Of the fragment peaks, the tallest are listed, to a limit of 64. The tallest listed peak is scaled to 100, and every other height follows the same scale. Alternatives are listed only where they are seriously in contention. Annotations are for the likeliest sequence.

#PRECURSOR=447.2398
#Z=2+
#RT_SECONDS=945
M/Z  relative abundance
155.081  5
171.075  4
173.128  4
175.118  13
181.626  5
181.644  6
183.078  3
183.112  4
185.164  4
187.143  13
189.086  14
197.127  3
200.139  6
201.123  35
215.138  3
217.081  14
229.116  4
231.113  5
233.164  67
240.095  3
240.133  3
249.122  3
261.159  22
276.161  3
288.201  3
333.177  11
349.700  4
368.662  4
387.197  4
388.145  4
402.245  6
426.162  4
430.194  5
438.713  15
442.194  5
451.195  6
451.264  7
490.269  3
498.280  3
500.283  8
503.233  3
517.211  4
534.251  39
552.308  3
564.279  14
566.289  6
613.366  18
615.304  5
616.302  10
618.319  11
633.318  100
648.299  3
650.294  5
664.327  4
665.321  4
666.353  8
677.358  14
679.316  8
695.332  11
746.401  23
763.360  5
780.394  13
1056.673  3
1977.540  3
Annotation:
333.177	y(3)
534.251	y(5)
633.318	y(6)
746.401	y(7)
261.159	b(2)
618.319	b(6)
430.194	y(4)-NH3
615.304	y(6)-H2O
233.164	a(2)
388.145	int(SNGE)
First choice: FLVSNGEK
Confidence in the match: confident, 98%
Modified residues: none
Calculated monoisotopic mass: 892.4654 Da
Share of listed intensity explained: 44%
Bonds covered: 5 of 7
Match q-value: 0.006
Protein: 2-methoxy-6-polyprenyl-1,4-benzoquinol methylase, mitochondrial (COQ5, P49017)
Protein's organism: Saccharomyces cerevisiae
Order not shown by the fragments: S4-N5, E7-K8

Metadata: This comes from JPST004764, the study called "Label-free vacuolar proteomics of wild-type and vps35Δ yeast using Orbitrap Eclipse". Species of origin: Saccharomyces cerevisiae. The study asks which proteins, especially retromer cargoes, accumulate in the vacuole when the retromer subunit Vps35 is missing. Vacuoles were isolated from wild-type and vps35 deletion budding yeast grown to stationary phase and compared by label-free proteomics. Experimental condition: strain: BY4741; material: isolated vacuoles; genotype: vps35 deletion; time: stationary phase. Cleavage enzyme: trypsin. Spectra were acquired by HCD fragmentation; the instrument was Orbitrap Eclipse.